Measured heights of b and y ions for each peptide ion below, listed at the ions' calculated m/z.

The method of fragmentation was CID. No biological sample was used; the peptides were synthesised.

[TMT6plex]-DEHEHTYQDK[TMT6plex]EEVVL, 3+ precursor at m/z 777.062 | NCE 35
- 1351.731 | 7 <y9+>
- 1188.667 | 7 <y8+>
- 1060.609 | 7 <y7+>
- 1050.008 | 14 <b13++>
- 1000.474 | 14 <b12++>
- 992.994 | 7 <y14++>
- 945.582 | 14 <y6+>
- 935.952 | 14 <b11++>
- 877.400 | 14 <b5+>
- 871.431 | 14 <b10++>
- 795.422 | 7 <y11++>
- 740.341 | 29 <b4+>
- 692.802 | 36 <b9++>
- 635.289 | 14 <b8++>
- 611.299 | 14 <b3+>
- 571.259 | 7 <b7++>
- 489.728 | 21 <b6++>
- 474.240 | 14 <b2+>
- 439.204 | 21 <b5++>
- 345.197 | 100 <b1+>

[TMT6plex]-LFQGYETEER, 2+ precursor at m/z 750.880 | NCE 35
- 1326.641 | 43 <b9+>
- 1197.599 | 100 <b8+>
- 1158.506 | 86 <y9+>
- 1068.556 | 23 <b7+>
- 1011.438 | 20 <y8+>
- 967.509 | 72 <b6+>
- 883.379 | 35 <y7+>
- 838.466 | 27 <b5+>
- 826.358 | 6 <y6+>
- 675.403 | 22 <b4+>
- 663.294 | 7 <y5+>
- 618.381 | 33 <b3+>
- 579.757 | 1 <y9++>
- 534.252 | 59 <y4+>
- 490.323 | 26 <b2+>
- 442.193 | 13 <y7++>
- 433.204 | 3 <y3+>
- 343.254 | 36 <b1+>
- 304.162 | 57 <y2+>

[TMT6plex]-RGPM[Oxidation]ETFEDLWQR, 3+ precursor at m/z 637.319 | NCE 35
- 1094.526 | 7 <y8+>
- 993.479 | 7 <y7+>
- 868.419 | 20 <b12++>
- 846.410 | 27 <y6+>
- 804.390 | 20 <b11++>
- 717.368 | 20 <y5+>
- 711.350 | 27 <b10++>
- 654.808 | 93 <b9++>
- 602.341 | 100 <y4+>
- 597.295 | 20 <b8++>
- 547.767 | 13 <y8++>
- 489.257 | 13 <y3+>
- 408.715 | 13 <b5++>

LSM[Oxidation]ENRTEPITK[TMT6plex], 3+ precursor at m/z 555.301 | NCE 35
- 977.436 | 49 <b8+>
- 848.393 | 3 <b7+>
- 816.503 | 1 <y5+>
- 775.906 | 12 <y11++>
- 747.345 | 3 <b6+>
- 732.390 | 27 <y10++>
- 687.460 | 51 <y4+>
- 658.872 | 19 <y9++>
- 644.814 | 14 <b11++>
- 594.290 | 48 <b10++>
- 591.244 | 4 <b5+>
- 590.407 | 11 <y3+>
- 537.329 | 27 <y7++>
- 489.221 | 36 <b8++>
- 477.323 | 94 <y2+>
- 459.279 | 2 <y6++>
- 424.700 | 3 <b7++>
- 408.755 | 2 <y5++>
- 376.276 | 21 <y1+>
- 374.176 | 1 <b6++>
- 348.159 | 1 <b3+>
- 344.234 | 100 <y4++>
- 295.707 | 1 <y3++>
- 201.123 | 2 <b2+>